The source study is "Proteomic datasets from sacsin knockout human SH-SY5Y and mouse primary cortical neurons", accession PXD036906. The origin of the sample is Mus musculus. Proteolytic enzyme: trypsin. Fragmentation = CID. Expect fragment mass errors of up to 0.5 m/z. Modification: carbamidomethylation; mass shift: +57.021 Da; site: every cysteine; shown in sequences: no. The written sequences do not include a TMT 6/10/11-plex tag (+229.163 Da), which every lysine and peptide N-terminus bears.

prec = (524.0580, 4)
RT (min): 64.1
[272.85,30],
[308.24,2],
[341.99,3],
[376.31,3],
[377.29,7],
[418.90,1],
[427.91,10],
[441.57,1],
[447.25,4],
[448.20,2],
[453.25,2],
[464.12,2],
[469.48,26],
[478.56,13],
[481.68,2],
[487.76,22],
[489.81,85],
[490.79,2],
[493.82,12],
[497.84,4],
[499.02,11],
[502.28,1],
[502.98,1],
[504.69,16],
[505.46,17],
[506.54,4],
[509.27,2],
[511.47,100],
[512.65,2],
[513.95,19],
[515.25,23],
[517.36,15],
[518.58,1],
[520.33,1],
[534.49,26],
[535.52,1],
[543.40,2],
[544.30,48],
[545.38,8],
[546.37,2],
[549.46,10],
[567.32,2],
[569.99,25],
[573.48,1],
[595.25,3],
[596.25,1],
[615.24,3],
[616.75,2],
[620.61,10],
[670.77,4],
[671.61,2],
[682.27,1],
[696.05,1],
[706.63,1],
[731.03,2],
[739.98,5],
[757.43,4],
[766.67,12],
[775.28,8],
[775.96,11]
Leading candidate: AAPAAAATTAAPAAAAAPAK
Confidence: very high, 99%
Modifications: only the fixed ones
Calculated mass: 2092.2046 Da
Mass error: -0.8 ppm
Explained intensity: 39%
Bonds covered: 10 of 19
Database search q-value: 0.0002
Identified fragments:
272.85: y3++
376.31: y1
427.91: b8++
447.25: y2
469.48: b3
499.02: y9++
513.95: b10++
534.49: y10++
544.30: y3
545.38: y3 13C
549.46: b11++
569.99: y11++
620.61: y12++
739.98: b16++
757.43: y6
766.67: b17-H2O++